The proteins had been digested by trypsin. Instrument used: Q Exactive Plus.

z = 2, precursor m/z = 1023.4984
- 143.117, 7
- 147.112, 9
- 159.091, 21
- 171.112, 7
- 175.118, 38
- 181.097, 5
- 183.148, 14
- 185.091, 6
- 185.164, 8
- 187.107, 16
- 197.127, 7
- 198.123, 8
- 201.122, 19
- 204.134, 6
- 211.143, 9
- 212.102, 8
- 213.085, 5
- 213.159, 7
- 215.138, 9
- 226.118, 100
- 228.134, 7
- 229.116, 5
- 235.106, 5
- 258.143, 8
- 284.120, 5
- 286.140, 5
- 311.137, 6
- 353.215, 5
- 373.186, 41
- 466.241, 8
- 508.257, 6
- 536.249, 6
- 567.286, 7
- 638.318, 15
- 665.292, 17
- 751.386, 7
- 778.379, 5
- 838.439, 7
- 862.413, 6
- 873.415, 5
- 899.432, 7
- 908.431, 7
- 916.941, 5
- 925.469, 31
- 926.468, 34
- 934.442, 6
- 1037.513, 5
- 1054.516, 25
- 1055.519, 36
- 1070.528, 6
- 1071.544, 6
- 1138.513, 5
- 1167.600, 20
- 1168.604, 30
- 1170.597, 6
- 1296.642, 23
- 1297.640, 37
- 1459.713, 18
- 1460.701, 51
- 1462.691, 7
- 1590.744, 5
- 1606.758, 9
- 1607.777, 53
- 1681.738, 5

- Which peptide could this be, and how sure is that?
  DVPQFYELESSLATGAYR
How sure: almost certain
Alternative assignments: none in contention

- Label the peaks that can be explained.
  175.118	y1
187.107	a2
373.186	PQF internal
466.241	y4
536.249	PQFY internal
567.286	y5
638.318	y6
665.292	PQFYE internal
778.379	PQFYEL internal
838.439	y8
908.431	y9-NH3
925.469	y9
926.468	y9 isotope
1054.516	y10
1167.600	y11
1296.642	y12
1459.713	y13
1462.691	b13-NH3
1606.758	y14

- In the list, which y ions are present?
  y1, y4, y5, y6, y8, y9, y10, y11, y12, y13 and y14.